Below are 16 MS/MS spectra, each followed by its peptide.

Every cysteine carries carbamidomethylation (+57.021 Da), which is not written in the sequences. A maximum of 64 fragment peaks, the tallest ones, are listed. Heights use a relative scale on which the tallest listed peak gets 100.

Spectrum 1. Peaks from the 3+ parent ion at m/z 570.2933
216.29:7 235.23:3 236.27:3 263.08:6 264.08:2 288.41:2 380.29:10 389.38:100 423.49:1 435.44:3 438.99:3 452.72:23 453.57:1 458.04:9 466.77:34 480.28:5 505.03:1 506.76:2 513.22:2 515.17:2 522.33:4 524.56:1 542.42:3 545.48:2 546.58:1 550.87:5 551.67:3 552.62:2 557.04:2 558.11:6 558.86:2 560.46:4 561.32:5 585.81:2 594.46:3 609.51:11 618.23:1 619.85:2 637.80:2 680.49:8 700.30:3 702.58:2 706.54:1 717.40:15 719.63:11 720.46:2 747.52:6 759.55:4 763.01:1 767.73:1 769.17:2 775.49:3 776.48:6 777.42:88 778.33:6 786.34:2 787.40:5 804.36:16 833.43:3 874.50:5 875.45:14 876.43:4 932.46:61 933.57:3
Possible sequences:
1) SKPQYDNVPASSFLR [0.99]
Interpreted peaks:
435.44  y3+
522.33  y4+
609.51  y5+
680.49  y6+
777.42  y7+
389.38  y7++
438.99  y8++
747.52  y13++
216.29  b2+
719.63  b6+
833.43  b7+
932.46  b8+
466.77  b8++
550.87  b10++
594.46  b11++
380.29  y7-H2O++
458.04  b8-H2O++
720.46  b6+ isotope
778.33  y7+ isotope
933.57  b8+ isotope

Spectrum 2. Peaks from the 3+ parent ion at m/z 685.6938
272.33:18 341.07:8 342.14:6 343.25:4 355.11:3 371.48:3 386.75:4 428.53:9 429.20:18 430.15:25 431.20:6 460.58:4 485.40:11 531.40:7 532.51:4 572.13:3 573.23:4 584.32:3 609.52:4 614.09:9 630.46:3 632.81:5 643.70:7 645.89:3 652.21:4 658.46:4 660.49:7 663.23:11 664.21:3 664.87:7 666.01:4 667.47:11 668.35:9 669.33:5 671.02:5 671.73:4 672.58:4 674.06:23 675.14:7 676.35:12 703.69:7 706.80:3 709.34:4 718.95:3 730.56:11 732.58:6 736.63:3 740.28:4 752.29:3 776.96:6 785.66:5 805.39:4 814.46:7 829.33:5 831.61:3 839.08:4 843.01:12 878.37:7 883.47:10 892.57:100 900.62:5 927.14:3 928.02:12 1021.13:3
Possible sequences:
1) GGSSHAVLEFAGLVSSAGGVPR [0.90]
Interpreted peaks:
272.33  y2+
371.48  y3+
428.53  y4+
485.40  y5+
730.56  y8+
609.52  y13++
674.06  y14++
614.09  b13++
843.01  b19++
892.57  b20++

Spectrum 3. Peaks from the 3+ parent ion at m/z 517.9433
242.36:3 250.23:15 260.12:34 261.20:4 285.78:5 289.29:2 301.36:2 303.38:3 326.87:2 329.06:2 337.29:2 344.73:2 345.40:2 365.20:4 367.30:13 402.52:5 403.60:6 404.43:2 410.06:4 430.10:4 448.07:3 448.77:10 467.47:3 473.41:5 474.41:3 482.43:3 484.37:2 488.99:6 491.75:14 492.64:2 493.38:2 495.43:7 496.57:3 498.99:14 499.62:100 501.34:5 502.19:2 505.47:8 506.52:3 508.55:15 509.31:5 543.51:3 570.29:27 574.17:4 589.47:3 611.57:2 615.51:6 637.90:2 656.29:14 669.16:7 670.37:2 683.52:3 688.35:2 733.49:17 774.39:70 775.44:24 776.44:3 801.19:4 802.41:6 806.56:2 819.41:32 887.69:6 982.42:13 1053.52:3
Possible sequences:
1) TNLDVLYYAPVQR [0.99]
Interpreted peaks:
250.23  y4++
570.29  y5+
733.49  y6+
367.30  y6++
448.77  y7++
505.47  y8++
329.06  b3+
656.29  b6+
819.41  b7+
982.42  b8+
491.75  b8++
1053.52  b9+

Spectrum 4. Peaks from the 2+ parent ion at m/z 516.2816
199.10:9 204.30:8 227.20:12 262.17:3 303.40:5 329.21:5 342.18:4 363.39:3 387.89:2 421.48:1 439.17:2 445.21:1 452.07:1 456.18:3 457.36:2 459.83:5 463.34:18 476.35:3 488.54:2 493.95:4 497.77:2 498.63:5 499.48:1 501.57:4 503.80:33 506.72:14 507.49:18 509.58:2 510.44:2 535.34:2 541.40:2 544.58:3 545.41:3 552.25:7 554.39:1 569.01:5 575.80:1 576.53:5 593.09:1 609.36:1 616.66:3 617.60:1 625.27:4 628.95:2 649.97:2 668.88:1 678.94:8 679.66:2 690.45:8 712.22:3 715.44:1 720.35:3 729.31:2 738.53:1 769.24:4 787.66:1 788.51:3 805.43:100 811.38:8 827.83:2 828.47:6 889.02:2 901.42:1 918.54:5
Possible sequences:
1) LLDNLCVGK [0.99]
Interpreted peaks:
204.30  y2+
303.40  y3+
463.34  y4+
576.53  y5+
690.45  y6+
805.43  y7+
918.54  y8+
459.83  y8++
227.20  b2+
342.18  b3+
456.18  b4+
828.47  b7+
788.51  y7-NH3+
811.38  b7-NH3+
199.10  a2+
507.49  precursor-H2O++

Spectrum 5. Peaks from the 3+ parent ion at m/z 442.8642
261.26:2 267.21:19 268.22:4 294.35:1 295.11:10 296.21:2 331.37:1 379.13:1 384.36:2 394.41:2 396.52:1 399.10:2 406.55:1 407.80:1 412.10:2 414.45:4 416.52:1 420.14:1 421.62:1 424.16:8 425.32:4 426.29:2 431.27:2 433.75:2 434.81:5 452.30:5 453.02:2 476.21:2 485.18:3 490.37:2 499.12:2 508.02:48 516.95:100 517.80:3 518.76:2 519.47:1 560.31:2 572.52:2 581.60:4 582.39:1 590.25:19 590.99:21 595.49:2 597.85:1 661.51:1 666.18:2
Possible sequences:
1) FFEGNATEM[Oxidation]HK [0.99]
Interpreted peaks:
560.31  y4+
452.30  y8++
516.95  y9++
590.25  y10++
295.11  b2+
424.16  b3+
590.99  b10++
508.02  y9-H2O++
267.21  a2+ or y2-NH3+

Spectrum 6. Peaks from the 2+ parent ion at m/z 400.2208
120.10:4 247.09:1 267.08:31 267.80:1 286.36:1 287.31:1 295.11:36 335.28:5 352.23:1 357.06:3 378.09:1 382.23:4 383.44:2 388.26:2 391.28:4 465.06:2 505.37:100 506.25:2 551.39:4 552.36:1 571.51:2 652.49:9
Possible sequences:
1) FFGISTK [0.99]
Interpreted peaks:
335.28  y3+
505.37  y5+
652.49  y6+
295.11  b2+
352.23  b3+
267.08  a2+
391.28  precursor-H2O++
506.25  y5+ isotope

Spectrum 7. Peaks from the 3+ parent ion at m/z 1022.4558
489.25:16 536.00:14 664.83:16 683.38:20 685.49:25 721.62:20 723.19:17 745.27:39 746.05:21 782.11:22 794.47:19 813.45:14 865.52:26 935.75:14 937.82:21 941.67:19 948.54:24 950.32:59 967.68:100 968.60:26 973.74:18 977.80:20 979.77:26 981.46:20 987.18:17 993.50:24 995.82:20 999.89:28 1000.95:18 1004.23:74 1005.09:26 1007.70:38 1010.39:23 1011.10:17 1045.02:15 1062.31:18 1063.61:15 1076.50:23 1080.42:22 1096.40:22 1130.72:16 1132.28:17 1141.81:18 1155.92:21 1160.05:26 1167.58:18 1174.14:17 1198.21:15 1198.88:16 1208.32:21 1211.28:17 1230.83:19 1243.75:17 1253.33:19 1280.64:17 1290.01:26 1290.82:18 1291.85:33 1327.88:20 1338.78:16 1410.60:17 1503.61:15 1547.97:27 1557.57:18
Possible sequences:
1) FTYGPDNGEVSPGAAVSSDDDDAIFEYVK [0.90]
Interpreted peaks:
685.49  y5+
1503.61  y13+
950.32  y18++
993.50  y19++
1327.88  y26++
981.46  b9+
1080.42  b10+
1167.58  b11+
782.11  b16++
1410.60  b27++

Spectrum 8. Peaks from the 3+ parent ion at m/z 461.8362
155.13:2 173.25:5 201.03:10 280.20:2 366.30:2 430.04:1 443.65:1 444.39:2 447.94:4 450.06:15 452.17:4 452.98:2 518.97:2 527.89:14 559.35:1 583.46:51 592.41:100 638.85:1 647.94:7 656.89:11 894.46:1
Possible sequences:
1) AEECYGDDCHK [0.99]
Interpreted peaks:
559.35  y4+
894.46  y7+
447.94  y7++
527.89  y8++
592.41  y9++
656.89  y10++
201.03  b2+
583.46  y9-H2O++
647.94  y10-H2O++
173.25  a2+

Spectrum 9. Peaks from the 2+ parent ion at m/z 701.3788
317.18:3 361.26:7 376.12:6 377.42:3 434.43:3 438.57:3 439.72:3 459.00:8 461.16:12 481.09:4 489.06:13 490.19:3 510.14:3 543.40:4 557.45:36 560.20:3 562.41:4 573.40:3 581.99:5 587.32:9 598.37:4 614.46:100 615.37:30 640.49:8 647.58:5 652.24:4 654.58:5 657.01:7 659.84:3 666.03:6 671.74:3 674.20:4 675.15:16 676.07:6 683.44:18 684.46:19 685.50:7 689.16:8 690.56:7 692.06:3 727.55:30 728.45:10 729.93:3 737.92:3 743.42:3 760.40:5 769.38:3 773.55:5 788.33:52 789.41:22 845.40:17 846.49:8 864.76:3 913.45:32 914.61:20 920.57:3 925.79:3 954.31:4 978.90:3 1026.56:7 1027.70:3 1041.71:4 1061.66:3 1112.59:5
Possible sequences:
1) IDFIWLGPVADR [0.99]
Interpreted peaks:
361.26  y3+
557.45  y5+
614.46  y6+
727.55  y7+
913.45  y8+
1026.56  y9+
587.32  y10++
376.12  b3+
489.06  b4+
675.15  b5+
788.33  b6+
845.40  b7+
1041.71  b9+
1112.59  b10+
461.16  a4+
490.19  b4+ isotope
615.37  y6+ isotope
676.07  b5+ isotope
728.45  y7+ isotope
789.41  b6+ isotope
846.49  b7+ isotope
914.61  y8+ isotope
1027.70  y9+ isotope

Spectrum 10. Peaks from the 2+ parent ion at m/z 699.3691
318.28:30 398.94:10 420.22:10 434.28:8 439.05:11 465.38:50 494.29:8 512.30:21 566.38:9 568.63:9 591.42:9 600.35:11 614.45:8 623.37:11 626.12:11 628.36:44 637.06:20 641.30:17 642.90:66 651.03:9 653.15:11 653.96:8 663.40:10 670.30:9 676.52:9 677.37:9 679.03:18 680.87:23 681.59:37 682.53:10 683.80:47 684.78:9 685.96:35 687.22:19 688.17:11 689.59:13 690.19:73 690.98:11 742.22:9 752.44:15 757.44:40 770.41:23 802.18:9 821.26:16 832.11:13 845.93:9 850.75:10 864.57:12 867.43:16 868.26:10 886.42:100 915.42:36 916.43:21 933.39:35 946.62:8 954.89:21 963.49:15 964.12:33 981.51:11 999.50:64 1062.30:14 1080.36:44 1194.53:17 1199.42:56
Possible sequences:
1) VVSLIEEYFNGK [0.99]
Interpreted peaks:
318.28  y3+
465.38  y4+
628.36  y5+
757.44  y6+
886.42  y7+
999.50  y8+
1199.42  y10+
600.35  y10++
512.30  b5+
641.30  b6+
770.41  b7+
933.39  b8+
1080.36  b9+
1194.53  b10+
981.51  y8-H2O+
494.29  b5-H2O+
623.37  b6-H2O+
752.44  b7-H2O+
915.42  b8-H2O+
690.19  precursor-H2O++
916.43  b8-H2O+ isotope

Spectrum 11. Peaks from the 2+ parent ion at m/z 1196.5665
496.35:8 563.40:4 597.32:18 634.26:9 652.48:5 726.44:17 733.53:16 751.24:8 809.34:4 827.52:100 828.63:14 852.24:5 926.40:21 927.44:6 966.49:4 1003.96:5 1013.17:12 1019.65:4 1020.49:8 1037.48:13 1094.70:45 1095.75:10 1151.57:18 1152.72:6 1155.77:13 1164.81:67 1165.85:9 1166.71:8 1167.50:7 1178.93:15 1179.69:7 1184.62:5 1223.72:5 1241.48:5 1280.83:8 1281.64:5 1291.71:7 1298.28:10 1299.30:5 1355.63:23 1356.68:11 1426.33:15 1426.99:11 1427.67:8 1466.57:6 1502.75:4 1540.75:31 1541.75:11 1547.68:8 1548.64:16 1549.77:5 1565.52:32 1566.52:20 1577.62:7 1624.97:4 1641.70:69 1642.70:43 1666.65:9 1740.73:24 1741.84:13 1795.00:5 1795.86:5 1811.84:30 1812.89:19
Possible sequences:
1) FGYGGVAVTNAM[Oxidation]GGPAVTETSYAR [0.99]
Interpreted peaks:
496.35  y4+
597.32  y5+
726.44  y6+
827.52  y7+
926.40  y8+
1151.57  y11+
1355.63  y13+
1540.75  y15+
1641.70  y16+
1740.73  y17+
1811.84  y18+
1013.17  y21++
652.48  b7+
751.24  b8+
852.24  b9+
966.49  b10+
1037.48  b11+
1184.62  b12+
1241.48  b13+
1466.57  b16+
1565.52  b17+
1666.65  b18+
809.34  y7-H2O+
1795.00  y18-NH3+
1003.96  y21-H2O++
563.40  b6-H2O+
634.26  b7-H2O+
733.53  b8-H2O+
1019.65  b11-H2O+
1020.49  b11-NH3+
1223.72  b13-H2O+
1547.68  b17-H2O+
1548.64  b17-NH3+
1094.70  y10+ or y22++
828.63  y7+ isotope
927.44  y8+ isotope
1152.72  y11+ isotope
1356.68  y13+ isotope
1541.75  y15+ isotope
1549.77  b17-NH3+ isotope
1566.52  b17+ isotope
1642.70  y16+ isotope
1741.84  y17+ isotope
1812.89  y18+ isotope

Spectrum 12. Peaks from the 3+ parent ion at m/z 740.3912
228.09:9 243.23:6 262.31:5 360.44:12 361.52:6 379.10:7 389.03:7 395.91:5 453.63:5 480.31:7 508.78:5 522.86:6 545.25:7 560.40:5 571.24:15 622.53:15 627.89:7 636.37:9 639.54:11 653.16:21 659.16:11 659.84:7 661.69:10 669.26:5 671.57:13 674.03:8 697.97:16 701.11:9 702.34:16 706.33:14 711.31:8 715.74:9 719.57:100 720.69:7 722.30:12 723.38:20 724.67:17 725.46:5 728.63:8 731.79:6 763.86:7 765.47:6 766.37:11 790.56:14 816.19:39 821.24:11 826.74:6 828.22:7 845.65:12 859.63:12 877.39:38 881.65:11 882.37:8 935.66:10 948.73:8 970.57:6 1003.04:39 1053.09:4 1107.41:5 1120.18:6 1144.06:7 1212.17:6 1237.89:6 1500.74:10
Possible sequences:
1) SVNNGVVINFNLASAPGAATFR [0.90]
Interpreted peaks:
622.53  y6+
719.57  y7+
360.44  y7++
790.56  y8+
395.91  y8++
877.39  y9+
948.73  y10+
661.69  y13++
571.24  b6+
636.37  b12++
715.74  b14++
1500.74  b15+
828.22  b17++
702.34  y7-NH3+
859.63  y9-H2O+
816.19  y16-H2O++
765.47  b8-H2O+
706.33  b14-H2O++
766.37  b8-NH3+ or y15-H2O++
720.69  y7+ isotope

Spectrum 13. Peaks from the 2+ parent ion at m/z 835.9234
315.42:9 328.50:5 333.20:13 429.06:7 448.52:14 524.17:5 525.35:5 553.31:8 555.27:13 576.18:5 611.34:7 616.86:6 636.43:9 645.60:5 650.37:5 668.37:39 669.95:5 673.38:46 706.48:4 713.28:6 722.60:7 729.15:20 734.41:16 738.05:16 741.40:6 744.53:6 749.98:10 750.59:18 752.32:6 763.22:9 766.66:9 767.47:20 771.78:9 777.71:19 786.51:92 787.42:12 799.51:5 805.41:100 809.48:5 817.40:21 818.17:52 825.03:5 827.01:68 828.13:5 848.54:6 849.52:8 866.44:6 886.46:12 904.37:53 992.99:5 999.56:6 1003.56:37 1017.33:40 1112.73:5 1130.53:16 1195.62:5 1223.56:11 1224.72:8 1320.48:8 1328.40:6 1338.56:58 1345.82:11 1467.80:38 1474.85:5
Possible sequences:
1) VPETNLLVHGYDEGK [0.99]
Interpreted peaks:
333.20  y3+
448.52  y4+
611.34  y5+
668.37  y6+
805.41  y7+
904.37  y8+
1017.33  y9+
1130.53  y10+
1345.82  y12+
673.38  y12++
1474.85  y13+
738.05  y13++
786.51  y14++
767.47  b7+
866.44  b8+
1003.56  b9+
1223.56  b11+
1338.56  b12+
1467.80  b13+
734.41  b13++
763.22  b14++
650.37  y6-H2O+
886.46  y8-H2O+
999.56  y9-H2O+
1112.73  y10-H2O+
729.15  y13-H2O++
524.17  b5-NH3+
636.43  b6-H2O+
750.59  b7-NH3+
848.54  b8-H2O+
849.52  b8-NH3+
1195.62  a11+
827.01  precursor-H2O++
1224.72  b11+ isotope

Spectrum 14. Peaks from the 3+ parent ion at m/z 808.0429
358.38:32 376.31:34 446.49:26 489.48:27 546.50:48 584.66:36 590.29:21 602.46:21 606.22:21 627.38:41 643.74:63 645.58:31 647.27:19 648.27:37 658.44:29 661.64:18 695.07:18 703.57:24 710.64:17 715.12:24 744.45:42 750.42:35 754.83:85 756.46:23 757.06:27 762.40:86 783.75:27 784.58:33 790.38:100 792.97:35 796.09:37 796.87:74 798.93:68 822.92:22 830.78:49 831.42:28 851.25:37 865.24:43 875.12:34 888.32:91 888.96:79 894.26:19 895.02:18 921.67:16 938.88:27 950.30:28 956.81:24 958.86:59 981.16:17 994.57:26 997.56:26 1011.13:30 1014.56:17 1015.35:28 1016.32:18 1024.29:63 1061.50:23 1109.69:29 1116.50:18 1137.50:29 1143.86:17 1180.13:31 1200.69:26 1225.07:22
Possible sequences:
1) FGVAHIYNTYFDTMDTGLNSR [0.90]
Interpreted peaks:
376.31  y3+
489.48  y4+
546.50  y5+
647.27  y6+
762.40  y7+
994.57  y9+
710.64  y12++
715.12  b12++
830.78  b14++
888.32  b15++
938.88  b16++
1024.29  b18++
756.46  b13-H2O++
1109.69  y10+ or y19++

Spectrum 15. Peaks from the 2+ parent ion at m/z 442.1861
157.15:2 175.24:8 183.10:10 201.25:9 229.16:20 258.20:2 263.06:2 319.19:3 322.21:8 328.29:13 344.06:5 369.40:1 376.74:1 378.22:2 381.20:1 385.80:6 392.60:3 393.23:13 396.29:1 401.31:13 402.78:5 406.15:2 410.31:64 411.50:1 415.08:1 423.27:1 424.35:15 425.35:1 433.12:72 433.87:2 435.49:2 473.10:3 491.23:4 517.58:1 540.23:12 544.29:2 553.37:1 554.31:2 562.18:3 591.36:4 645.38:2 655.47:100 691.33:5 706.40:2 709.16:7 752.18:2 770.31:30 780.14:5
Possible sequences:
1) LDDM[Oxidation]AM[Oxidation]R [0.99]
Interpreted peaks:
175.24  y1+
322.21  y2+
393.23  y3+
540.23  y4+
655.47  y5+
328.29  y5++
770.31  y6+
385.80  y6++
229.16  b2+
344.06  b3+
491.23  b4+
562.18  b5+
709.16  b6+
157.15  y1-H2O+
319.19  y5-H2O++
473.10  b4-H2O+
544.29  b5-H2O+
691.33  b6-H2O+
201.25  a2+
433.12  precursor-H2O++

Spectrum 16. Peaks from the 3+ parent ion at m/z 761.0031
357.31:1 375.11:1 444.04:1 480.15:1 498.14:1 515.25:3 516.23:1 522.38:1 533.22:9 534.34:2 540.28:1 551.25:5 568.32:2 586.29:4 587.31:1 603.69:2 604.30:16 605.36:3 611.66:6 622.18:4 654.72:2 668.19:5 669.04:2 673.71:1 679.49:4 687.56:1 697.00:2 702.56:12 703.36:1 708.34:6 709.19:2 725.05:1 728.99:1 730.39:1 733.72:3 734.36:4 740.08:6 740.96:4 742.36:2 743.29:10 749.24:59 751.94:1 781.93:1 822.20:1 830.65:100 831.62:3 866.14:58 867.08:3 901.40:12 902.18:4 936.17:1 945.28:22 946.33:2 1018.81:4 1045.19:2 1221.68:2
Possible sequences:
1) GTSM[Oxidation]SAAPNINPNYYAHDADR [0.90]
Interpreted peaks:
611.66  y10++
668.19  y11++
830.65  y14++
866.14  y15++
901.40  y16++
945.28  y17++
1018.81  y18++
679.49  y18+++
551.25  b6+
622.18  b7+
702.56  y19-H2O+++
533.22  b6-H2O+
604.30  b7-H2O+
534.34  b6-H2O+ isotope
605.36  b7-H2O+ isotope

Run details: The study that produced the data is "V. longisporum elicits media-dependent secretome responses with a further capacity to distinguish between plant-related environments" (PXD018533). Species sampled: Verticillium longisporum. Recorded for this sample: strain: Vl43; material: culture supernatant (exoproteome); medium: simulated xylem medium; time: 4 days in test medium after 4 days pre-culture. Proteins were digested with trypsin. Precursors were fragmented using CID; instrument: LTQ Orbitrap Velos. The fragment scans are low resolution (about ±0.5 m/z).